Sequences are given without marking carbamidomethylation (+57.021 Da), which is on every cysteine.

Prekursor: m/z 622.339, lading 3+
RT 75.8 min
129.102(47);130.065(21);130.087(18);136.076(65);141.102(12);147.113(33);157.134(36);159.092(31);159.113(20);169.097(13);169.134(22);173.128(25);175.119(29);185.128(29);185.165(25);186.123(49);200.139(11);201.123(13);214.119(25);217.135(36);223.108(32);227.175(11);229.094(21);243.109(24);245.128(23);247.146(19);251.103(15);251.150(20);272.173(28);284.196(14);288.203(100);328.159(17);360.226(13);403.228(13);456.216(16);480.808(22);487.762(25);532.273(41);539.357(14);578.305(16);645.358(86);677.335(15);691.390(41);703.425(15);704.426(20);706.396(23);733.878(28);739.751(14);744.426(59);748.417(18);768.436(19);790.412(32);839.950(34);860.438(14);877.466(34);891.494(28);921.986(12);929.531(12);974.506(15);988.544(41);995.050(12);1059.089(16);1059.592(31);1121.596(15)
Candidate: NNVLHLWPFVIEDLR 99%
Mods: none
Formula: C88H133N23O22
Observed mass: 1863.995 Da
Interpreted peaks: imm(W) (159.09), y1 (175.12), b2 (229.09), y2 (288.20), b3 (328.16), internal FVI (360.23), y3 (403.23), b8 2+ (487.76), y4 (532.27), b5 (578.31), y5 (645.36), b6 (691.39), y6 (744.43), b7-NH3 (860.44), b7 (877.47), y7 (891.49), y8 (988.54), b9 (1121.60)

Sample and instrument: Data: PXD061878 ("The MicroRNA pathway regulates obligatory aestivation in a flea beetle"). The sample was sourced from Psylliodes chrysocephalus. The sample: material: whole body, adult females (pool of 4). Proteolysis was carried out with trypsin. The spectra come from Q Exactive, and fragmentation was by HCD.